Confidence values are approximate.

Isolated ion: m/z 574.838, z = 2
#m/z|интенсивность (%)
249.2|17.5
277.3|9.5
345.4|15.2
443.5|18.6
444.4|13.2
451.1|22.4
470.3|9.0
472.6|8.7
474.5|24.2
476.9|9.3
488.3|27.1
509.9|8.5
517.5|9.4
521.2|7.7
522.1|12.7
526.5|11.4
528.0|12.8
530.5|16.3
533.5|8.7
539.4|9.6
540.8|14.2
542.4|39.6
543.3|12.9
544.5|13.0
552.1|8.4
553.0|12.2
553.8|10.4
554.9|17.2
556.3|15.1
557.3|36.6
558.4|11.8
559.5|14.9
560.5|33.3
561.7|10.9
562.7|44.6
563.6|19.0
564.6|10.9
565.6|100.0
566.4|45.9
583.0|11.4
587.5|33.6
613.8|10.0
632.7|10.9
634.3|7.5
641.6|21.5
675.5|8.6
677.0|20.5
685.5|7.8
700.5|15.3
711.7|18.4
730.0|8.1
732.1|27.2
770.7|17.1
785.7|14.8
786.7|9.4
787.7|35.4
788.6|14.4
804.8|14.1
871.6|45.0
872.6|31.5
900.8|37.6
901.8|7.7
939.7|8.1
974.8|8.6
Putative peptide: FTLSLIEGLR 0.99
Monoisotopic mass: 1147.6601 Da | Cleavages seen: 6 of 9 | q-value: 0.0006 | Neutral mass: 1147.661 Da | Order taken from the database: F1-T2, S4-L5, G8-L9
Annotation: 345.4 is y3, 451.1 is y8++, 474.5 is y4, 544.5 is b5-H2O, 562.7 is b5, 563.6 is b5 iso1, 565.6 is prec-H2O++, 587.5 is y5, 675.5 is b6, 787.7 is y7, 788.6 is y7 iso1, 804.8 is b7, 900.8 is y8, 901.8 is y8 iso1, 974.8 is b9

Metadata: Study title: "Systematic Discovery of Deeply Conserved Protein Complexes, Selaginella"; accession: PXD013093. The sample material stems from Selaginella moellendorffii. Native extract in Tris/NaCl/NP40 buffer; SEC or triple-column ion exchange (PolyWax, PolyWax, PolyCAT) HPLC fractionation; SP3 or ultrafiltration buffer exchange, reduction/alkylation, trypsin digest, C18 desalting; 75 min data-dependent LC-MS/MS on Orbitrap Fusion/Lumos. The sample: run type: fraction series; material: green tissue; extract: native protein extract, size exclusion chromatography; fraction: SEC fraction 04. The digestion used trypsin. The data come from Orbitrap Fusion Lumos. Fragment masses are of low resolution, good to about 0.5 m/z.